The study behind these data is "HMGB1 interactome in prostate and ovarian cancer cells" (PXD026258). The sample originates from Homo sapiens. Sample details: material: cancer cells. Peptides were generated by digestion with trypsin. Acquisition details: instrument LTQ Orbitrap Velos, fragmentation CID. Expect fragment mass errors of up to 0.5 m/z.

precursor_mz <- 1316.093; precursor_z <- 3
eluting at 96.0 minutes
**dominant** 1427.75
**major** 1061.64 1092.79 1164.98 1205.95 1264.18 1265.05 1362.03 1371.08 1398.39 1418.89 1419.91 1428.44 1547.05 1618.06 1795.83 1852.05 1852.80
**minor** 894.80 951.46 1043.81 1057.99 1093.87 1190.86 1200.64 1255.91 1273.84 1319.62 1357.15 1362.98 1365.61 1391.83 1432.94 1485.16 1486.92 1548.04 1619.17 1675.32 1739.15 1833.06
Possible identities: {"HLQLAIRNDEELN[Deamidated]KLLGGVTIAQGGVLPNIQAVLLPK": "likely, 70%", "something unlisted": "unlikely, 30%"}
Precursor neutral mass: 3945.257 Da
Peak labels: 1043.81 = b9-H2O, 1057.99 = b19(2+), 1061.64 = b9, 1092.79 = y10, 1093.87 = y10 isotope, 1190.86 = b10, 1200.64 = y24(2+) or b22(2+), 1205.95 = y11, 1255.91 = b23-H2O(2+), 1319.62 = b11, 1362.03 = y13, 1362.98 = y13 isotope, 1418.89 = y14, 1419.91 = y14 isotope, 1427.75 = b27(2+), 1432.94 = b12, 1547.05 = y15, 1618.06 = y16, 1619.17 = y16 isotope, 1739.15 = b33(2+), 1795.83 = b34(2+), 1852.05 = b35(2+)